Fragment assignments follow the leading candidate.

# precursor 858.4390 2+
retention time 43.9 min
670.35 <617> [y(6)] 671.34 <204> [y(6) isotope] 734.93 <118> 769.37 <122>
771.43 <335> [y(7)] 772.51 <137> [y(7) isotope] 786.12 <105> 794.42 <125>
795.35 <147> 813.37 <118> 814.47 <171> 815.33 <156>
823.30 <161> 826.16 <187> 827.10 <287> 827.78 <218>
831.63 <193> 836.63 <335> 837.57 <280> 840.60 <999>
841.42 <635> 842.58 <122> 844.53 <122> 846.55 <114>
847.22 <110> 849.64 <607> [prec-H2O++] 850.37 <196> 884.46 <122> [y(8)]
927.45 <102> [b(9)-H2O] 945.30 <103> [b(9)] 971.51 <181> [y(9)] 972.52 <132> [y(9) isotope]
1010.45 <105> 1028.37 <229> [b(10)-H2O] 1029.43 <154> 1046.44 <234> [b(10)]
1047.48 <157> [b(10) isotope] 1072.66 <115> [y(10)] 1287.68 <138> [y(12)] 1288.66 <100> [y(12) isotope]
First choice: VDDVTNTSLTPSEPIK
Estimated confidence: high, 90%
Alternative assignments: none
Modifications: none
Formula: C73H122N18O29
Precursor mass error: +0.5 ppm
Explained intensity: 40%
Bond coverage: 6 of 15
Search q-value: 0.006
Protein match: Pyruvate:ferredoxin oxidoreductase (pfo, Q183B6)
Residues: 395-410
Species: Clostridioides difficile
Termini: one end was not made by the enzyme

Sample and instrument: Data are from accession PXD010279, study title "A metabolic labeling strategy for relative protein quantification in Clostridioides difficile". The material is from Clostridioides difficile 630. Digestion was done with trypsin. Acquired on LTQ Orbitrap Velos with CID. The fragment scans are low resolution (about ±0.5 m/z).